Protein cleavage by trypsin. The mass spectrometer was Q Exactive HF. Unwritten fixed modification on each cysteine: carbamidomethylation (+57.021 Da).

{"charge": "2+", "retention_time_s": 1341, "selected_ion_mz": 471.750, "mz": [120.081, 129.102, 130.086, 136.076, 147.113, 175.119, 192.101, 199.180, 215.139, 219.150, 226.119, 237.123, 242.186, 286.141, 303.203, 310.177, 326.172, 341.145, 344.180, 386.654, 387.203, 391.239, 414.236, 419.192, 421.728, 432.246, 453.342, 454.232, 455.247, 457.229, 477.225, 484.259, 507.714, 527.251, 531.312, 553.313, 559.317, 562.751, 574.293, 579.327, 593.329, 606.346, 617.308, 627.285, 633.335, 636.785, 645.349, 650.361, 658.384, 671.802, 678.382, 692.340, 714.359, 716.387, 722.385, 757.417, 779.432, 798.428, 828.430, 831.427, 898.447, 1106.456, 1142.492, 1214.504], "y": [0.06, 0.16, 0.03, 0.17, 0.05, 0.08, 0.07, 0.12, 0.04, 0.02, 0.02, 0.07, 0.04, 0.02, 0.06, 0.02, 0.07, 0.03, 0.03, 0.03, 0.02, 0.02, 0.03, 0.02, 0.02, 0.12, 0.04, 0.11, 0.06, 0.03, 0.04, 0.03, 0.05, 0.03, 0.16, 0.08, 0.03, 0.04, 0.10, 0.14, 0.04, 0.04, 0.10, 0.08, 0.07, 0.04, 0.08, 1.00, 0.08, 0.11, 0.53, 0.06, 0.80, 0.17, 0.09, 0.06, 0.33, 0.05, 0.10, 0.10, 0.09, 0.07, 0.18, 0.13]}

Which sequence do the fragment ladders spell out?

Precursor neutral mass is 941.485 Da (m/z 471.750, charge state 2+).

y series from the C-terminal end, starting value H2O + H+ (19.018):
y1 147.113: +128.095 = K
y(n) 303.203: +156.090 = a gap that fits R, or G + V (order open)
y(n) 432.246: +129.043 = E
y(n) 531.312: +99.066 = V
y(n) 678.382: +147.070 = F
y(n) 779.432: +101.050 = T
What is left from the last y ion to MH+: 163.06 = Y

Putting the steps together: YTFVE[156.090]K. This is not a full sequence.

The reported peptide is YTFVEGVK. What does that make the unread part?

156.090 = GV (calculated 156.090)
Whole peptide: calculated 941.486 Da, measured 941.485.

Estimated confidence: confident
Peak annotations:
| m/z | ion |
|---|---|
| 147.11 | y1 |
| 303.20 | y3 |
| 432.25 | y4 |
| 531.31 | y5 |
| 678.38 | y6 |
| 779.43 | y7 |
| 129.10 | y1-H2O |
| 130.09 | y1-NH3 |
| 414.24 | y4-H2O |
| 237.12 | a2 |
| 286.14 | internal VEG |
| 120.08 | F immonium |
| 136.08 | Y immonium |